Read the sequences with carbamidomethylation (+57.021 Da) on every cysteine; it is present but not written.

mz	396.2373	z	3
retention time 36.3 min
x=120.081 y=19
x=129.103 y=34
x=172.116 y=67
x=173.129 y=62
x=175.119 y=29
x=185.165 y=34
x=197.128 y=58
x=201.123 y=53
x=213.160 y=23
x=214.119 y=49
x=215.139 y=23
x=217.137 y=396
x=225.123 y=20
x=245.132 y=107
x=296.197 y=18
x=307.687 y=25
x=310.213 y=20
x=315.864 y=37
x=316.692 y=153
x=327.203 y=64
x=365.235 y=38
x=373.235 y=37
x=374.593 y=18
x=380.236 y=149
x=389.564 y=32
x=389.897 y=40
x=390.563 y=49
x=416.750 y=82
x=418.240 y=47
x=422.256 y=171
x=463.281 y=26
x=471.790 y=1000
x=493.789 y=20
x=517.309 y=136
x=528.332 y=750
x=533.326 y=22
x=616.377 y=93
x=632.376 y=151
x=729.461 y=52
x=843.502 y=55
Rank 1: MLVNLVVKDR [0.99]
Mods: none | Chemical formula: C52H95N15O14S | Monoisotopic mass: 1185.6904 Da | Error: -0.2 ppm | Bonds covered: 8 of 9
Labelled peaks: y8^2 471.790, y9^2 528.332, a2 217.137, y7^2 422.256, y4 517.309, b2 245.132, y5 616.377, internal-LVN 327.203, y7 843.502, y6 729.461, internal-VN 214.119, prec-NH3^3 390.563, y3 418.240, y6^2 365.235, internal-LV-CO 185.165, y1 175.119, y8-NH3^2 463.281, internal-LV 213.160

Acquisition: Experimental condition: run type: standard. For these spectra the fragmentation method was HCD. These are synthetic peptides, not a digest.